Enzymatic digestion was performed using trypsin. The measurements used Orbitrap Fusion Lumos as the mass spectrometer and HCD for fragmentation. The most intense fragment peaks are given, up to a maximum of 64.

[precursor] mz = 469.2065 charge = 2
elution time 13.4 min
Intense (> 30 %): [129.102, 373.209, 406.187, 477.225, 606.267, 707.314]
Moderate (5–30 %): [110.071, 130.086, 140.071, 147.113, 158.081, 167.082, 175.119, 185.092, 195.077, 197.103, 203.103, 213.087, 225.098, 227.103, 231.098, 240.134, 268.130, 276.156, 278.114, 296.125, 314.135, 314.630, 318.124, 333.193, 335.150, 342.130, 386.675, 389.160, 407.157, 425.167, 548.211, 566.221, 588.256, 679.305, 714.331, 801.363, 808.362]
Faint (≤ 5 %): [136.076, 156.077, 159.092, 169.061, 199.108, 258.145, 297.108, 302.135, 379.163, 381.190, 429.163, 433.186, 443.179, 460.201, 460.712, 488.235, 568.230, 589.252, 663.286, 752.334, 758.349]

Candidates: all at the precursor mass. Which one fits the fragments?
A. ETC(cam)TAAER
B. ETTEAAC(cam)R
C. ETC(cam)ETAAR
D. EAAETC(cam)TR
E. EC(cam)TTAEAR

(B)

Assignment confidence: very strong, 99%
Identified fragments:
* 175.119 = y1
* 335.150 = y2
* 406.187 = y3
* 477.225 = y4
* 606.267 = y5
* 707.314 = y6
* 808.362 = y7
* 231.098 = b2
* 318.124 = y2-NH3
* 389.160 = y3-NH3
* 588.256 = y5-H2O
* 213.087 = b2-H2O
* 314.135 = b3-H2O
* 443.179 = b4-H2O
* 203.103 = a2
* 460.201 = p-H2O++
* 302.135 = int(TEA)